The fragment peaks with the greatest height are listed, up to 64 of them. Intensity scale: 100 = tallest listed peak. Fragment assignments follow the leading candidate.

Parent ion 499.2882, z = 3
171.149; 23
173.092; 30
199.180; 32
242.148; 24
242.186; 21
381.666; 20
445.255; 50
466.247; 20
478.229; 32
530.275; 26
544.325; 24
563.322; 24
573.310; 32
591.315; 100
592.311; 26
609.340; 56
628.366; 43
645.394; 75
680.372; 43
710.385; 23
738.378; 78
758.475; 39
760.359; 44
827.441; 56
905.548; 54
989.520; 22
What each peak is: y5 645.394 | y6 758.475 | y7 905.548 | b4 478.229 | b5 591.315 | b6 738.378 | y5-NH3 628.366 | b5-H2O 573.310 | a5 563.322 | a6 710.385 | internal-IQ 242.148 | internal-LK 242.186
Peptide candidates: {"KADYIFIQELKK": "90%"}
Mods: none
Precursor mass error: -1.2 ppm
Backbone bonds with an ion: 4 of 11
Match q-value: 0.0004
Source protein: GMP synthase [glutamine-hydrolyzing] (guaA, O66601)
Organism: Aquifex aeolicus
Stretches of unproven order: K1-Y4, Q8-K12

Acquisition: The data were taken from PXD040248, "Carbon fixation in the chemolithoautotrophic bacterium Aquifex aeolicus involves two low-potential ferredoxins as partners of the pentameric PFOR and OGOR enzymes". In terms of species, the sample is from Aquifex aeolicus. The digestion used trypsin. The spectra come from Q Exactive, and fragmentation was by HCD.